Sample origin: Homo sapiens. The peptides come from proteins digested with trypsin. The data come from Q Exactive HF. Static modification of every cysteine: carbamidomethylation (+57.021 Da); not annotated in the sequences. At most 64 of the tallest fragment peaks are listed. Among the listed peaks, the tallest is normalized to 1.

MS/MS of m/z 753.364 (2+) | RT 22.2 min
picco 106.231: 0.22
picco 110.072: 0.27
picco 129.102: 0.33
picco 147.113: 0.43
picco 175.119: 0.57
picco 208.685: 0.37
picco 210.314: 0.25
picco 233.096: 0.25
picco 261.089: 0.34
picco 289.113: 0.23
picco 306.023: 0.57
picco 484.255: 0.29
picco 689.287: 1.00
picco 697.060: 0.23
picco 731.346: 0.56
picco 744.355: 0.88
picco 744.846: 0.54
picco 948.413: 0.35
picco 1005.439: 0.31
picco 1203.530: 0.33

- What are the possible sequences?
  SSNLRGECTPTQR (confidence 99%)

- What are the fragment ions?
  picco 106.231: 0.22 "?"
picco 110.072: 0.27 "?"
picco 129.102: 0.33 "?"
picco 147.113: 0.43 "?"
picco 175.119: 0.57 "y(1)"
picco 208.685: 0.37 "?"
picco 210.314: 0.25 "?"
picco 233.096: 0.25 "?"
picco 261.089: 0.34 "?"
picco 289.113: 0.23 "b(3)"
picco 306.023: 0.57 "?"
picco 484.255: 0.29 "y(4)-17"
picco 689.287: 1.00 "?"
picco 697.060: 0.23 "?"
picco 731.346: 0.56 "?"
picco 744.355: 0.88 "b(7)"
picco 744.846: 0.54 "parent-17(2+)"
picco 948.413: 0.35 "y(8)"
picco 1005.439: 0.31 "b(9)"
picco 1203.530: 0.33 "b(11)"

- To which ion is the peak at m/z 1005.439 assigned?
  The identity of the m/z 1005.439 peak is b(9): the first 9 residues (SSNLRGECT), charge 1+.